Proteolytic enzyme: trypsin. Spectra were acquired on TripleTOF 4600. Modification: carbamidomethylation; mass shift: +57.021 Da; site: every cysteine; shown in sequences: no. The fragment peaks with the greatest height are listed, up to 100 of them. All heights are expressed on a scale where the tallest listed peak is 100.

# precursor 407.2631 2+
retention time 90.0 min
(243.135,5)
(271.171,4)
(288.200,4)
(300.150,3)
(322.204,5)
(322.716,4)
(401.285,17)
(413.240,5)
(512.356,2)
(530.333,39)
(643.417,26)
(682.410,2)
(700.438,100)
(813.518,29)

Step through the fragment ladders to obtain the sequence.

The precursor appears at m/z 407.2631 with charge 2+; its neutral mass is 812.512 Da.

Reading the y ions from the C-terminus, with water plus a proton (19.018) as the start:
y2 288.200: +269.182 = a gap consistent with L/I + R
y3 401.285: +113.085 = L/I
y4 530.333: +129.048 = E
y5 643.417: +113.084 = L/I
y6 700.438: +57.021 = G
Intact peptide (MH+) less the final y ion: 113.08 = L/I

Together the steps give LGLEL(269.182 Da), with each open stretch written as its mass. Each L may be isoleucine.

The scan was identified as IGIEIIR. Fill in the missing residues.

Gap 269.182 -> IR (269.185)
Whole peptide: calculated 812.512 Da, measured 812.512.

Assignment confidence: very high
Fragment matches:
700.438  y6
530.333  y4
813.518  p
643.417  y5
401.285  y3
413.240  b4
243.135  IE internal
271.171  y2-NH3
288.200  y2